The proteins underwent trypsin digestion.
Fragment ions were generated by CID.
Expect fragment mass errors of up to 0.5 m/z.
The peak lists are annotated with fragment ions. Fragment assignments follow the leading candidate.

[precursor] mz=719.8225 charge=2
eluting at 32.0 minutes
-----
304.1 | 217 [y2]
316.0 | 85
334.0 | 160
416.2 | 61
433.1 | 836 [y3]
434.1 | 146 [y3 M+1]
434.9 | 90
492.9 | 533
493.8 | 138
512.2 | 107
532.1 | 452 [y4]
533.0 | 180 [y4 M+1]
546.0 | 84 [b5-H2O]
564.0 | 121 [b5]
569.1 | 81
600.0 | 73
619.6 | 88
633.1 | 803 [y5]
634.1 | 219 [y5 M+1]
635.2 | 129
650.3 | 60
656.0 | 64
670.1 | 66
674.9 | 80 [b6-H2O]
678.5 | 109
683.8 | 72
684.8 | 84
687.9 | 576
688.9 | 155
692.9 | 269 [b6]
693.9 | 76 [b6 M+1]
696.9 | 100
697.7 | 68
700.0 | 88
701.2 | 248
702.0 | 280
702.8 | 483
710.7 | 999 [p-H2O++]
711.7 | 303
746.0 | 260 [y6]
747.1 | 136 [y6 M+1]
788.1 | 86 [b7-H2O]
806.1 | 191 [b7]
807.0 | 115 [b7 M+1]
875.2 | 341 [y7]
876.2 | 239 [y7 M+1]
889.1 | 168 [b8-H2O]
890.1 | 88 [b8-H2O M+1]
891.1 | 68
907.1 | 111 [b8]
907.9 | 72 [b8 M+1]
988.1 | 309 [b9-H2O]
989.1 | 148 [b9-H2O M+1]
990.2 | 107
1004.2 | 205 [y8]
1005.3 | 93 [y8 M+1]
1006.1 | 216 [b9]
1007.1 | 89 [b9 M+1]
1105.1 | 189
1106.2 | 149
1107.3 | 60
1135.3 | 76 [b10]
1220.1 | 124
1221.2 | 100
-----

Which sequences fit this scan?
M[Oxidation]TDAEELTVEER
Confidence in the match: 0.99
Alternatives: none